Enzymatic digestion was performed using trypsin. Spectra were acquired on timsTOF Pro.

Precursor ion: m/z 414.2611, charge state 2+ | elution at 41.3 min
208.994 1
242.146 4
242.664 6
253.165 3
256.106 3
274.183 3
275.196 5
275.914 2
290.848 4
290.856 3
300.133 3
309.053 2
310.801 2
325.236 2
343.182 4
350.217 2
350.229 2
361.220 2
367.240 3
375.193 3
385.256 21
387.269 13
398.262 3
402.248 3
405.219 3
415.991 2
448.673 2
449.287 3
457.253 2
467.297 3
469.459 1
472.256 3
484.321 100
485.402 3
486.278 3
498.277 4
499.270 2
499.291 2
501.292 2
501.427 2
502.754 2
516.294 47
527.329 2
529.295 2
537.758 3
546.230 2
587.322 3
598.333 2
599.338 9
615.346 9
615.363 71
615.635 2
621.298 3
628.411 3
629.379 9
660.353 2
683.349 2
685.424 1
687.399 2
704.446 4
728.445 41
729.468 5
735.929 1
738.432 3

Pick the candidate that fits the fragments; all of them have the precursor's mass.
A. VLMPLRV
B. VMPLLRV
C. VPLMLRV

A
In terms of matched b and y ions, the counts are 6 for A, 3 for B and 3 for C.

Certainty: high, 99%
Fragment annotation:
- 242.664: y4 2+
- 274.183: y2
- 387.269: y3
- 467.297: y4-NH3
- 484.321: y4
- 598.333: y5-NH3
- 615.363: y5
- 728.445: y6